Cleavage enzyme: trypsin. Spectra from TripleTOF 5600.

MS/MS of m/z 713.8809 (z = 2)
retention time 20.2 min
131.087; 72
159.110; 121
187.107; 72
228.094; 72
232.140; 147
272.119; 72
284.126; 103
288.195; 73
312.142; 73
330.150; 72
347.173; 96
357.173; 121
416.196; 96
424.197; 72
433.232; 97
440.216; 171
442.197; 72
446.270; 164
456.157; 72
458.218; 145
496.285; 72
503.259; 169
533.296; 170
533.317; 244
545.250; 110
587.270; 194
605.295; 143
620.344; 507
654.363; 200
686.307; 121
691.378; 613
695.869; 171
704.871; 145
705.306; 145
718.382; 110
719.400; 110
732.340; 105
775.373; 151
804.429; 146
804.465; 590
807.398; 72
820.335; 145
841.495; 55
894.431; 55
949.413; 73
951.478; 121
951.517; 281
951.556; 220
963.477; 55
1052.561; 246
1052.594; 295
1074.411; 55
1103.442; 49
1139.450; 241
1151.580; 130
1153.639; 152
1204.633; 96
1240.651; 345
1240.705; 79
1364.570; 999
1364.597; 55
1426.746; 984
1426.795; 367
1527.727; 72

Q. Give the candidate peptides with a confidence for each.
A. SVSTTFLASSTGLR 0.99

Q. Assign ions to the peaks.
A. a_2 at 159.11 | b_2 at 187.11 | b_4-H2O at 357.17 | y_4 at 446.27 | b_5-H2O at 458.22 | y_5 at 533.30 | b_6-H2O at 605.30 | y_6 at 620.34 | y_7 at 691.38 | prec-H2O++ at 704.87 | b_7-H2O at 718.38 | y_8 at 804.47 | y_9 at 951.52 | b_10-H2O at 963.48 | y_10 at 1052.56 | y_11 at 1153.64 | y_12 at 1240.65 | prec at 1426.75

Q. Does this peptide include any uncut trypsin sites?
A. No missed cleavages.